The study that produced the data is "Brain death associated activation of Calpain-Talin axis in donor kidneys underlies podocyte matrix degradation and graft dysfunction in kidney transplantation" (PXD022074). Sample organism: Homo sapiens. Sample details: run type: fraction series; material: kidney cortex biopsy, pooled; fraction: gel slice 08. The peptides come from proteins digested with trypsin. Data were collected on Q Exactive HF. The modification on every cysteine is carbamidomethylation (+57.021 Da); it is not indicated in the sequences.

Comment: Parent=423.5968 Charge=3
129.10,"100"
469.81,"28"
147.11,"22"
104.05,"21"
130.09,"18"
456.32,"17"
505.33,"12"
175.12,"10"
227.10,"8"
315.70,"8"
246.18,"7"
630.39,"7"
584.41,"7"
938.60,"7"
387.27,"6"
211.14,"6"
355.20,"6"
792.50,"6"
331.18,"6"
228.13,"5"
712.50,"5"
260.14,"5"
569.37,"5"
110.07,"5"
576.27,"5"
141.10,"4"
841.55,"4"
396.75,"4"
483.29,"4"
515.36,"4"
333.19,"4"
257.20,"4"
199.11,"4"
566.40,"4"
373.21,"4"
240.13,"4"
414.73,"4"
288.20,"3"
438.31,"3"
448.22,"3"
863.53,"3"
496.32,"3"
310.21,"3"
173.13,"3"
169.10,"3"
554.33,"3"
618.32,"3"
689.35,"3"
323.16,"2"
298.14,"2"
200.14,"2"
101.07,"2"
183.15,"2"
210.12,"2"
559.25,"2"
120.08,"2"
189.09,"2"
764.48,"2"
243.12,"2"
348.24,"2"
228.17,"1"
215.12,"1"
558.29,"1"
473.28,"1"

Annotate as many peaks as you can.
147.11  y1+ +K
246.18  y2+ +V
456.32  y4+ +PL
584.41  y5+ +K
712.50  y6+ +K
841.55  y7+ +E
938.60  y8+ +P
469.81  y8++
505.33  y9++ +A
569.37  y10++ +K
260.14  b2+ +MK
331.18  b3+ +A
129.10  y1-H2O+
130.09  y1-NH3+
228.17  y2-H2O+
438.31  y4-H2O+
348.24  y6-NH3++
496.32  y9-H2O++
243.12  b2-NH3+
298.14  int(APE)
310.21  int(PLV)
355.20  int(PEK)
483.29  int(PEKK)
104.05  immonium M

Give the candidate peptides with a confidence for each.
MKAPEKKPLVK
Match confidence: 0.99

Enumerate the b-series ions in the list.
b2 and b3.

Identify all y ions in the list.
y1, y2, y4, y5, y6, y7, y8, y9 and y10.

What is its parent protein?
Catenin alpha-1 (CTNNA1, P35221), residues 861 to 871; the same sequence is also encoded elsewhere (other genes: 1).

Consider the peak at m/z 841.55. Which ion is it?
The peak at m/z 841.55 is the ion y7+, which here means the last 7 residues (EKKPLVK), charge 1+.